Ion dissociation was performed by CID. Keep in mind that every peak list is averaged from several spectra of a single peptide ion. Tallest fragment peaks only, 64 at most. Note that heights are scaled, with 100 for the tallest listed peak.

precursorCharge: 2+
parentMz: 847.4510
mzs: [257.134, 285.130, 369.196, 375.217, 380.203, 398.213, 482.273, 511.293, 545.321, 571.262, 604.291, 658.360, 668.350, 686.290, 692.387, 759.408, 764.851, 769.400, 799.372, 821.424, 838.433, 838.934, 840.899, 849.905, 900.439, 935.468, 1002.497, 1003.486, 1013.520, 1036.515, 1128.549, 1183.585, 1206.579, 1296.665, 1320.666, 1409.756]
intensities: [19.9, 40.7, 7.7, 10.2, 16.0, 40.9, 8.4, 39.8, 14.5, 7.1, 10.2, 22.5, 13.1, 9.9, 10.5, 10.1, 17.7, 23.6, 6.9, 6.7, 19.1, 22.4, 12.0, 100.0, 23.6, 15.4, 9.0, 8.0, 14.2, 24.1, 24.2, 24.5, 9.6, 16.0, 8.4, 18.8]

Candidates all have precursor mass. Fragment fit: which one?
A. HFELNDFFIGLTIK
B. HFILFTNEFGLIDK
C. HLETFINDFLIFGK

HFILFTNEFGLIDK, labeled B.

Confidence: very high, 99%
Peak annotations: 398.213 [b3], 285.130 [b2], 511.293 [b4], 1183.585 [y10], 1036.515 [y9], 658.360 [b5], 838.934 [p-NH3 2+], 257.134 [a2], 838.433 [p-H2O 2+], 1409.756 [y12], 380.203 [b3-H2O], 1296.665 [y11], 935.468 [y8], 545.321 [y5], 692.387 [y6], 375.217 [y3], 759.408 [b6], 1206.579 [b10], 1002.497 [b8], 1003.486 [b8 iso1], 821.424 [y7]